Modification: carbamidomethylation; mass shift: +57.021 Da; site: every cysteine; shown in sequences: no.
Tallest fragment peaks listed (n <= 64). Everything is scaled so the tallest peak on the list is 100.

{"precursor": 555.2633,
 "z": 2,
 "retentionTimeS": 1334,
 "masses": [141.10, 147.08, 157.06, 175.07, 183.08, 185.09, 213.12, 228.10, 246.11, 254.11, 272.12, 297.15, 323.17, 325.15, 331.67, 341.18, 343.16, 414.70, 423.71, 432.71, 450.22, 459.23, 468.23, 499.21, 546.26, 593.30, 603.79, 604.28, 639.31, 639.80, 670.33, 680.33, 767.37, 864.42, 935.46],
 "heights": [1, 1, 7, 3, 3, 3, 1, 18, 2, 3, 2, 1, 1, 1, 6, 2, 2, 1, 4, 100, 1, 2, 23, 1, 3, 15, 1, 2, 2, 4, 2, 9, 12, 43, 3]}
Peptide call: SSAPSSPSFSR
ID confidence: confident, 99%
Modified residues: none | Elemental formula: C46H72N14O18 | Share of listed intensity explained: 92% | Bond coverage: 5 of 10
Labelled peaks: 593.30 -> y5, 297.15 -> y5^2+, 680.33 -> y6, 767.37 -> y7, 864.42 -> y8, 432.71 -> y8^2+, 935.46 -> y9, 468.23 -> y9^2+, 175.07 -> b2, 246.11 -> b3, 343.16 -> b4, 331.67 -> y6-18^2+, 423.71 -> y8-18^2+, 459.23 -> y9-18^2+, 157.06 -> b2-18, 228.10 -> b3-18, 325.15 -> b4-18, 499.21 -> b6-18, 147.08 -> a2, 546.26 -> prec-18^2+, 185.09 -> int. PS, 254.11 -> int. PSS-18, 272.12 -> int. PSS

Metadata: The sample: run type: standard. Fragmentation type: HCD. Origin: chemical peptide synthesis.